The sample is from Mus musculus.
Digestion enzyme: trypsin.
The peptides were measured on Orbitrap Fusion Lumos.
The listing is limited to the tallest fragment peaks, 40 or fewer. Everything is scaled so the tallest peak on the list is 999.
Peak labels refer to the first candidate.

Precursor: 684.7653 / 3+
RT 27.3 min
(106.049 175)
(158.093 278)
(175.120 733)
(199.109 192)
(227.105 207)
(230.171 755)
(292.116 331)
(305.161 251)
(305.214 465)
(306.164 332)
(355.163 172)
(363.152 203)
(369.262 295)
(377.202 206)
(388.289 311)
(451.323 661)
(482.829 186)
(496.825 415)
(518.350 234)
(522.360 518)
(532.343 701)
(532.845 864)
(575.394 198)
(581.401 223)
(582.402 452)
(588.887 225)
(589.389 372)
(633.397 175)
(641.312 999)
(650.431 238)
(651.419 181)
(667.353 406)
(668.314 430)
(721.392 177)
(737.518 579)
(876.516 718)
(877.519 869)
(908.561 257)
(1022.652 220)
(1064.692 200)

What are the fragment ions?
532.845	b5²⁺ iso1
876.516	y5
532.343	b5²⁺
451.323	y1
737.518	b1
522.360	y2
305.214	intact tag
496.825	b4²⁺
369.262	b1²⁺
588.887	b6²⁺
633.397	y3-NH3
355.163	internal PEQ

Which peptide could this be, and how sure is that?
* [TMTpro]-K[TMTpro]PSAALPEQAK[TMTpro] [confident]

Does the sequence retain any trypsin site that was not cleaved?
No.

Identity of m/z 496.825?
The ion b4²⁺ gives the peak at m/z 496.825; it corresponds to the first 4 residues (KPSA), charge 2+.